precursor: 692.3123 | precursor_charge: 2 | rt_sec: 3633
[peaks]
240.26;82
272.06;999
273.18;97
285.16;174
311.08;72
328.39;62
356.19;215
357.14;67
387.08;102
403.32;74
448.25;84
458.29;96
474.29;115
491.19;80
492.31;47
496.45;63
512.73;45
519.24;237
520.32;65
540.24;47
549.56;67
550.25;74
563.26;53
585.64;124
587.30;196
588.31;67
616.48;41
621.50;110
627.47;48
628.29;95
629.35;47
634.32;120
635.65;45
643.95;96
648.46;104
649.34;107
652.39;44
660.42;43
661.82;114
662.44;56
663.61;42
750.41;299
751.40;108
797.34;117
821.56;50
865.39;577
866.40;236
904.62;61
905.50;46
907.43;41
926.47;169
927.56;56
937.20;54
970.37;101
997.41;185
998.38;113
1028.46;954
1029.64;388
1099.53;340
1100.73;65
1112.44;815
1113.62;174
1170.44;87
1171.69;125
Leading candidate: AAAAAYDYEADPR (confidence 0.99)
Matched intensity: 74%
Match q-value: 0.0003
Precursor neutral mass: 1382.610 Da
Order not fixed by the main ion series: P12-R13
Fragment assignments: 272.06 is y2 | 1028.46 is y8 | 1112.44 is b11 | 865.39 is y7 | 1029.64 is y8 iso1 | 1099.53 is y9 | 750.41 is y6 | 519.24 is b6 | 866.40 is y7 iso1 | 356.19 is b5 | 587.30 is y5 | 997.41 is b10 | 1113.62 is b11 iso1 | 285.16 is b4 | 926.47 is b9 | 634.32 is b7 | 797.34 is b8 | 998.38 is b10 iso1 | 621.50 is y11++ | 751.40 is y6 iso1 | 387.08 is y3 | 458.29 is y4 | 1170.44 is y10 | 550.25 is y9++ | 357.14 is b5 iso1 | 588.31 is y5 iso1 | 520.32 is b6 iso1 | 1100.73 is y9 iso1 | 927.56 is b9 iso1

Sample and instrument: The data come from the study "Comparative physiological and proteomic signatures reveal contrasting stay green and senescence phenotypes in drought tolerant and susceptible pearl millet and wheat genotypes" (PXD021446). The study's record names Triticum aestivum and [Pennisetum] glaucum subsp. monodii. Conditions of this sample: extract: total protein, SDS-PAGE pre-fractionated, in-gel tryptic digest. Digestion enzyme: trypsin. Fragment spectra were generated by CID and measured on LTQ Orbitrap Elite. The fragment scans are low resolution (about ±0.5 m/z).